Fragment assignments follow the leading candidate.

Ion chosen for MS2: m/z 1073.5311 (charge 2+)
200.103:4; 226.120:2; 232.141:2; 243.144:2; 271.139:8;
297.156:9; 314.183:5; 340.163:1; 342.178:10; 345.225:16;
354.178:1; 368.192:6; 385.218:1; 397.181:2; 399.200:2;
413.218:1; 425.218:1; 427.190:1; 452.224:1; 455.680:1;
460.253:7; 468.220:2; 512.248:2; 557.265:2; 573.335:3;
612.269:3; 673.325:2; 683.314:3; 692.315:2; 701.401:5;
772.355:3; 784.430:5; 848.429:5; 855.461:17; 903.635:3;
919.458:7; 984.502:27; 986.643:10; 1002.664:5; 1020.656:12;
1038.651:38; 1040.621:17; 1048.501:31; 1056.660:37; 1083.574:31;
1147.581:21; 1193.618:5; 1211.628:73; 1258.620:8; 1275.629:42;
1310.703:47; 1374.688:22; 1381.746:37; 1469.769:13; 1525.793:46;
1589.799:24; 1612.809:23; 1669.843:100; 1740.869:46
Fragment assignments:
ion	m/z
y2	232.141
y3	345.225
y4	460.253
y5	573.335
y6	701.401
y7	848.429
y8	919.458
y9	1048.501
y10	1147.581
y11	1275.629
y12	1374.688
y15	1589.799
b3	200.103
b4	271.139
b5	342.178
b6	413.218
b8	557.265
b11	772.355
y7-CH4SO	784.430
y10-CH4SO	1083.574
y11-NH3	1258.620
y12-CH4SO	1310.703
y13-CH4SO	1381.746
y15-CH4SO	1525.793
y17-CH4SO	1669.843
b7-H2O	452.224
b10-H2O	683.314
a4	243.144
a5	314.183
a6	385.218
Putative IDs:
1. AAGAAAGSGSAVQVEAM(ox)QLDLGR - very high
Modifications: oxidation on M17 | Chemical formula: C87H148N28O33S | Calculated monoisotopic mass: 2145.0484 Da | Mass error: -0.4 ppm | Bonds covered: 16 of 22 | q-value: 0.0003 | Precursor neutral mass: 2145.048 Da | Residues the ladder does not order: A1-G3, G7-S8, G9-A11, G22-R23

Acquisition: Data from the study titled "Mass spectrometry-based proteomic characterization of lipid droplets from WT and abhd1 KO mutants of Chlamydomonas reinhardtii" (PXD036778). The sample originates from Chlamydomonas reinhardtii. Lipid droplets isolated by sucrose gradient flotation from French-press lysed N-starved cells, detergent and salt washed, trypsin digested, nanoLC-MS/MS on Q Exactive HF, label-free. Recorded for this sample: material: isolated lipid droplets; treatment: nitrogen starvation; genotype: abhd1-1 knockout. Proteins were subjected to digestion with trypsin. Measured on Q Exactive HF.